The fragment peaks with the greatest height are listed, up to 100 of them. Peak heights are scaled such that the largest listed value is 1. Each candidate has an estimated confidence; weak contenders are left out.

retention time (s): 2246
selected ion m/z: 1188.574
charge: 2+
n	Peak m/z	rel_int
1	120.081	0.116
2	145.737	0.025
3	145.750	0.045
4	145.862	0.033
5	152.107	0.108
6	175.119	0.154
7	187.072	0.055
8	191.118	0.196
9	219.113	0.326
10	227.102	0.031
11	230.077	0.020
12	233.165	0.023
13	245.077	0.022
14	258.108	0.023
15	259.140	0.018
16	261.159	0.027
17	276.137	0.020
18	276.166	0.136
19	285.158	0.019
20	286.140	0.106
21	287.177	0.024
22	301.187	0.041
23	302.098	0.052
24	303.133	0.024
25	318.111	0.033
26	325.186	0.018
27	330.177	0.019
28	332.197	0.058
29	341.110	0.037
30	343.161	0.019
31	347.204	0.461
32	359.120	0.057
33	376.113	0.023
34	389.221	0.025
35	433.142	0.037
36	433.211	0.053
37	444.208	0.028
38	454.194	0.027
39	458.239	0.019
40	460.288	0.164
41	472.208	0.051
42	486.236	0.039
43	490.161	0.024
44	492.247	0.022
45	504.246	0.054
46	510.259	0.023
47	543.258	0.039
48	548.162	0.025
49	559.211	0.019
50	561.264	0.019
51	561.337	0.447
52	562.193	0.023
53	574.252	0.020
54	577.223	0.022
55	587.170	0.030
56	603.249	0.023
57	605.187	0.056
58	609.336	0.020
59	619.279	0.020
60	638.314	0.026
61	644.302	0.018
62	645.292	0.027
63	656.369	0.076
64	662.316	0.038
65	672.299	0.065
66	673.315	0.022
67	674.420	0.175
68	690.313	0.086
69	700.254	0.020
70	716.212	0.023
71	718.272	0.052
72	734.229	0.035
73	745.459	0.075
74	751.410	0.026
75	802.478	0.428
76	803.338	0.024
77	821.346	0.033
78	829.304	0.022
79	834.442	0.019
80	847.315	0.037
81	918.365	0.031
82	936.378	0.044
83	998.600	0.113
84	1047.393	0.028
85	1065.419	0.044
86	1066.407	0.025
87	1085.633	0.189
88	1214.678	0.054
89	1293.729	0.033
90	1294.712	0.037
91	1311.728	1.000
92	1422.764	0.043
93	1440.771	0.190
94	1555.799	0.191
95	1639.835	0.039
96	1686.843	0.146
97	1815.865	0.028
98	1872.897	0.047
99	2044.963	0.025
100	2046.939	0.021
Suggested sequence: AFLGDGEMDEPESK(cr)GAITIATR
Probability correct: 90%
PTMs: crotonylation on K14 | Elemental formula: C102H162N26O37S | Theoretical neutral mass: 2375.1315 Da | Explained intensity: 82% | Bonds covered: 20 of 21 | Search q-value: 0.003 | From protein: Pyruvate dehydrogenase E1 component (aceE, P0AFG9) | Precursor neutral mass: 2375.133 Da | Residues the ladder does not order: A1-F2
Peak identities: y12 1311.728, y3 347.204, y5 561.337, y8 802.478, b2 219.113, a2 191.118, y14 1555.799, y13 1440.771, y10 1085.633, y6 674.420, y4 460.288, y1 175.119, y15 1686.843, y2 276.166, imm(F) 120.081, y9 998.600, internal LGD 286.140, b7 690.313, y12^2 656.369, y7 745.459, b7-H2O 672.299, b3 332.197, internal GDGE 359.120, internal GE 187.072, y11 1214.678, b5 504.246, internal FLGD 433.211, internal DGE 302.098, y17 1872.897, b10 1065.419, b9 936.378, y13-H2O 1422.764, b5-H2O 486.236, b6-H2O 543.258, a7 662.316, y12-NH3 1294.712, internal DGEM 433.142, b8 821.346, y12-H2O 1293.729, internal GEM 318.111, b9-H2O 918.365, internal EP 227.102, internal FL 261.159, internal PESK(cr)GA 638.314, b4 389.221, y19 2044.963, b8-H2O 803.338, internal PESK(cr) 510.259, internal FL-CO 233.165, internal DE 245.077, internal GDG 230.077, b6 561.264, y3-NH3 330.177, internal LGDG 343.161, y2-NH3 259.140, internal K(cr)GA 325.186

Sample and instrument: The material is from Escherichia coli. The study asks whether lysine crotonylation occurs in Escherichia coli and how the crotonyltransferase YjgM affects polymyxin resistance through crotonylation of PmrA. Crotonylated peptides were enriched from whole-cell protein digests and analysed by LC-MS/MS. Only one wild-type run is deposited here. Conditions of this sample: material: whole-cell protein; genotype: wild type; extract: crotonyl-lysine peptide enrichment. Peptides were produced with trypsin as the protease. Data were collected with HCD fragmentation on Q Exactive.